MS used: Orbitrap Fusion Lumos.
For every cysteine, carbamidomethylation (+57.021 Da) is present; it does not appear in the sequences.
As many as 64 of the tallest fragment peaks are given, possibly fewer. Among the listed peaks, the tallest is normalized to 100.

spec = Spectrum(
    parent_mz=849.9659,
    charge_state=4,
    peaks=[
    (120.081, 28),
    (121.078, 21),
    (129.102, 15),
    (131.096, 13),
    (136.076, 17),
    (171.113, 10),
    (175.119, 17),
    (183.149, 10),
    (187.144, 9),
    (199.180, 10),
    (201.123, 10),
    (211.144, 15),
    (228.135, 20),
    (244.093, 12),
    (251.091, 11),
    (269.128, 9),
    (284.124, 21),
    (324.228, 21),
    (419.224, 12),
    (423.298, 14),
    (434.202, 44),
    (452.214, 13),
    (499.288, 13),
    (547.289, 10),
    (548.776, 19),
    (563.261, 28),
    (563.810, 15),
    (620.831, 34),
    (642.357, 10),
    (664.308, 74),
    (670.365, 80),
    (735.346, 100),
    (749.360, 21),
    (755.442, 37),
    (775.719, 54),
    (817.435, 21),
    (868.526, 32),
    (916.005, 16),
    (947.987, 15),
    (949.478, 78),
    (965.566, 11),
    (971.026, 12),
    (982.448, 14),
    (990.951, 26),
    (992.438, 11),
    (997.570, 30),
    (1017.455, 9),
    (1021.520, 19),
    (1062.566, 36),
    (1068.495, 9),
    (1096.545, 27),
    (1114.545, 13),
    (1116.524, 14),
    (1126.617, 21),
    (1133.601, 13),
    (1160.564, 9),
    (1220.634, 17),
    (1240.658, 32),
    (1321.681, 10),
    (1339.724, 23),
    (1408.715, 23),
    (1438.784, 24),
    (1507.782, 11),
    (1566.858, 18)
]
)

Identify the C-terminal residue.
R (arginine).

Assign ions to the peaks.
175.119 [y1], 563.261 [y4], 664.308 [y5], 735.346 [y6], 949.478 [y8], 1062.566 [y9], 1133.601 [y10], 1220.634 [y11], 1321.681 [y12], 1408.715 [y13], 1507.782 [y14], 916.005 [y17++], 642.357 [b6], 755.442 [b7], 868.526 [b8], 997.570 [b9], 499.288 [b9++], 1126.617 [b10], 563.810 [b10++], 1240.658 [b11], 620.831 [b11++], 1339.724 [b12], 670.365 [b12++], 1438.784 [b13], 1566.858 [b14], 971.026 [y18-H2O++], 183.149 [internal PL-CO], 211.144 [internal PL], 228.135 [internal NI], 244.093 [internal EN], 324.228 [internal PLL], 423.298 [internal PLLV]

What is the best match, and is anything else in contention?
KGQITNILEENVVQPLLVSTSAITLATECVR
Confidence: high
Close rivals: nothing close

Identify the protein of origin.
T-complex protein 1 subunit delta (CCT4, Q9LV21), residues 494 to 524.

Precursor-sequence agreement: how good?
The theoretical value, m/z 849.9656, yields a relative error of +0.3 ppm.